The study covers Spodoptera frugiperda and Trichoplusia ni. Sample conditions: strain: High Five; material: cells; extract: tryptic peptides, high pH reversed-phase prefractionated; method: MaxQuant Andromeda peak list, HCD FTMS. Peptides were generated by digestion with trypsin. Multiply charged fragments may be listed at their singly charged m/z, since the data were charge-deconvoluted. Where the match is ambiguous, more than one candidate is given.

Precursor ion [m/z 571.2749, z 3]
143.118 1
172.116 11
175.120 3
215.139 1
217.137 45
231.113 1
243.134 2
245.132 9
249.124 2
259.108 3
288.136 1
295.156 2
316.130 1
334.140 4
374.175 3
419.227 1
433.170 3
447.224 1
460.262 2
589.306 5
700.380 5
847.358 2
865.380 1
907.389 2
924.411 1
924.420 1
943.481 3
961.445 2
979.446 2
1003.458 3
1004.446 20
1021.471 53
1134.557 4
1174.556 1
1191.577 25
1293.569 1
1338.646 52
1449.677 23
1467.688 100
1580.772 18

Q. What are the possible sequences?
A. MIEFGLPGYDERER - very strong

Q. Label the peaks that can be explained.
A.
1467.688,y12
1021.471,y8
1338.646,y11
217.137,a2
1191.577,y10
1449.677,y12-H2O
1004.446,y8-NH3
1580.772,y13
245.132,b2
589.306,y4
1134.557,y9
334.140,int EFG
1003.458,y8-H2O
433.170,int PGYD
374.175,b3
175.120,y1
295.156,y4 2+
907.389,y7-NH3
243.134,int IE
460.262,y3
447.224,int IEFG
316.130,int EFG-H2O
215.139,int IE-CO
1174.556,y10-NH3
924.420,y7

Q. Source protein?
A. ATPase family AAA domain-containing protein 3A homolog (LOC113495539, A0A7E5VP72, Trichoplusia ni), residues 469 to 482.

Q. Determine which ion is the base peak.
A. m/z 1467.688 corresponds to y12, i.e. the last 12 residues (EFGLPGYDERER), charge 1+.

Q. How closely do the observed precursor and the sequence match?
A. Expected m/z 571.2751; deviation -0.4 ppm.